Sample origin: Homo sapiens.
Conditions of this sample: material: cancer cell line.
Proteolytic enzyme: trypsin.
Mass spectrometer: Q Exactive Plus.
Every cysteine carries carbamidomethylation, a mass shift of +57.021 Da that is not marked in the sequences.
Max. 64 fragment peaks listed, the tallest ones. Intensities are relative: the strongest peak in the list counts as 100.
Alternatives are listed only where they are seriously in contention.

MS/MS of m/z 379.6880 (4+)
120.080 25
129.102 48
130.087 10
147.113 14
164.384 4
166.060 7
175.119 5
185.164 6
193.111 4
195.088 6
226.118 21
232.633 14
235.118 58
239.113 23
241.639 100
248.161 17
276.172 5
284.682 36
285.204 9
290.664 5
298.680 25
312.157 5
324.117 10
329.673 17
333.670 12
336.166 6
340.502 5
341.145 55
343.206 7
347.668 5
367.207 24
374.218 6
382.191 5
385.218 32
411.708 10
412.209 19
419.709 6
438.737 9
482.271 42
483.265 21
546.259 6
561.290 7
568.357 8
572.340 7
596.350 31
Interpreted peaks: 129.102 y1-H2O | 130.087 y1-NH3 | 147.113 y1 | 193.111 y3++ | 226.118 internal PQ | 232.633 y4-H2O++ | 235.118 internal PH | 239.113 internal HT | 241.639 y4++ | 248.161 y2 | 285.204 b2 | 298.680 b5-H3PO4++ | 336.166 internal PHT | 341.145 internal PQD | 347.668 b5++ | 367.207 y3-H2O | 385.218 y3 | 411.708 y7++ | 482.271 y4 | 483.265 b4-H3PO4 | 596.350 b5-H3PO4
Assignment: RKS(+79.97)ELPQDPHTK
Conf.: 0.99
Modified residues: phosphorylation on S3
Elemental formula: C61H103N20O23P
Calculated mass: 1514.7243 Da
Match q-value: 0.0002
Source protein: Serine/threonine-protein phosphatase 2A 56 kDa regulatory subunit gamma isoform (PPP2R5C, Q13362)
Organism: Homo sapiens
Observed mass: 1514.723 Da
Residues the ladder does not order: R1-K2, S3-L5, P6-D8